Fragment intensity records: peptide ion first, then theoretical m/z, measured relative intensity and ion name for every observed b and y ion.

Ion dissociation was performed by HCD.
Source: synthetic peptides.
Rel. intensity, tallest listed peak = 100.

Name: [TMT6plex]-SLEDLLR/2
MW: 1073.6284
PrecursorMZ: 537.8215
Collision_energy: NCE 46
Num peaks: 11
175.119 63 y1
288.203 6 y2
317.202 15 b1
401.287 38 y3
430.286 13 b2
516.314 8 y4
559.329 16 b3
645.357 3 y5
674.356 100 b4
758.441 3 y6
787.440 9 b5

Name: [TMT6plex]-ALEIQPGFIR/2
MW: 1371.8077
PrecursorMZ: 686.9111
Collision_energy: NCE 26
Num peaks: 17
175.119 57 y1
288.203 4 y2
301.207 60 b1
414.291 31 b2
435.271 2 y3
492.293 2 y4
543.334 67 b3
589.346 37 y5
656.418 37 b4
717.404 21 y6
784.477 100 b5
830.488 50 y7
938.551 11 b7
959.531 28 y8
1072.615 41 y9
1085.619 20 b8
1198.703 23 b9

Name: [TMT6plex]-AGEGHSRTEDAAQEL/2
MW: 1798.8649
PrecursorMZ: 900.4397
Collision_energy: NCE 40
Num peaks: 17
132.102 10 y1
301.207 16 b1
358.229 10 b2
462.746 14 b7++
487.271 21 b3
544.293 18 b4
560.267 5 y10++
577.791 20 b9++
635.305 100 b10++
670.823 21 b11++
681.352 20 b5
706.342 18 b12++
768.384 10 b6
770.371 30 b13++
834.892 12 b14++
1269.602 10 b10
1313.608 6 y12

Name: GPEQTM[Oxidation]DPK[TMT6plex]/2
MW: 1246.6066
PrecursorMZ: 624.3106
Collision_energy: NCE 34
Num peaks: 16
155.081 11 b2
284.124 16 b3
376.276 9 y1
412.183 9 b4
418.723 2 y5++
473.328 100 y2
482.752 4 y6++
513.230 4 b5
588.355 17 y3
595.800 5 y8++
660.266 2 b6
735.391 12 y4
775.293 5 b7
836.439 16 y5
964.497 3 y6
1093.540 2 y7

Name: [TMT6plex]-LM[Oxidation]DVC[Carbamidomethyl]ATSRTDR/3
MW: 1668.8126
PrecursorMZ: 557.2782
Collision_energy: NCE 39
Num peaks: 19
175.119 79 y1
274.151 2 y4++
290.146 4 y2
317.667 4 y5++
343.254 13 b1
368.191 2 y6++
391.194 9 y3
403.709 5 y7++
483.725 6 y8++
490.290 5 b2
533.259 100 y9++
590.772 11 y10++
605.317 22 b3
690.844 1 b10++
704.385 6 b4
735.374 2 y6
748.358 6 b11++
864.416 2 b5
966.442 1 y8

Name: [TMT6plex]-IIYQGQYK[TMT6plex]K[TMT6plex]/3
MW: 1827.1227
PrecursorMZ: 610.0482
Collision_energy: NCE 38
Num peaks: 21
343.254 100 b1
367.270 8 y2++
376.276 45 y1
448.802 14 y3++
456.338 65 b2
512.831 8 y4++
541.342 29 y5++
605.371 35 y6++
619.402 30 b3
686.903 78 y7++
726.934 13 b8++
733.534 12 y2
743.445 100 y8++
747.460 19 b4
804.482 12 b5
896.597 9 y3
932.540 9 b6
1024.656 4 y4
1081.677 16 y5
1209.736 5 y6
1372.799 4 y7

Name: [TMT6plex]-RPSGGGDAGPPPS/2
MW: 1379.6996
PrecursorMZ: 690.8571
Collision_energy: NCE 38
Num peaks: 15
203.103 18 y2
300.155 56 y3
386.271 9 b1
397.208 24 y4
428.727 48 b7++
454.230 2 y5
464.246 6 b8++
492.757 64 b9++
541.283 100 b10++
589.809 18 b11++
638.336 1 b12++
856.447 18 b7
927.485 4 b8
984.506 39 b9
1081.559 7 b10

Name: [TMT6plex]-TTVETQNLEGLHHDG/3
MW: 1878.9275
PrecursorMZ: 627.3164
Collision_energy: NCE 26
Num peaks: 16
318.148 13 y6++
328.125 12 y3
439.212 19 y8++
465.184 28 y4
496.233 21 y9++
531.334 38 b3
560.263 18 y10++
635.290 68 y6
660.377 100 b4
761.424 39 b5
764.332 80 y7
776.912 18 b12++
877.416 27 y8
889.483 29 b6
991.459 33 y9
1003.526 30 b7

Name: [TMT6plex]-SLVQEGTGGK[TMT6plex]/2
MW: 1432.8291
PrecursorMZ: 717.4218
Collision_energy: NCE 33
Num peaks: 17
317.202 54 b1
376.276 30 y1
430.286 89 b2
433.297 17 y2
490.319 32 y3
529.355 100 b3
591.366 19 y4
648.388 96 y5
657.413 54 b4
777.430 66 y6
786.456 65 b5
843.477 13 b6
905.489 67 y7
944.525 19 b7
1001.547 8 b8
1004.557 46 y8
1117.641 26 y9

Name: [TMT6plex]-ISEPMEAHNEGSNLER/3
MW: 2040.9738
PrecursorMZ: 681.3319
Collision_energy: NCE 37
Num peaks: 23
175.119 43 y1
304.162 4 y2
343.254 22 b1
417.246 5 y3
430.286 12 b2
528.247 18 y9++
559.329 100 b3
562.784 8 b8++
563.765 5 y10++
618.321 9 y5
619.805 6 b9++
656.382 12 b4
684.327 2 b10++
742.333 4 y13++
787.422 32 b5
804.385 32 y7
813.375 3 b13++
916.465 52 b6
918.428 74 y8
987.502 35 b7
1055.486 16 y9
1126.524 8 y10
1255.566 6 y11

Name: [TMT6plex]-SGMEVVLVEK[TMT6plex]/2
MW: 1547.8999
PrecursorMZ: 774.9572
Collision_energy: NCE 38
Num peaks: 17
317.202 27 b1
374.224 25 b2
376.276 74 y1
505.264 14 b3
505.318 46 y2
604.387 45 y3
634.307 100 b4
717.471 48 y4
733.375 85 b5
816.539 31 y5
832.444 85 b6
915.608 14 y6
945.528 54 b7
1044.596 26 b8
1173.639 9 b9
1175.691 3 y8
1232.712 5 y9

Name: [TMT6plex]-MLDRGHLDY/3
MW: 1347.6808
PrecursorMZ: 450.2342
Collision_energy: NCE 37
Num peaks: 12
182.081 32 y1
297.108 9 y2
361.211 13 b1
373.215 15 b4++
401.726 21 b5++
470.255 100 b6++
474.295 8 b2
526.797 7 b7++
584.311 15 b8++
589.322 24 b3
802.444 10 b5
939.503 6 b6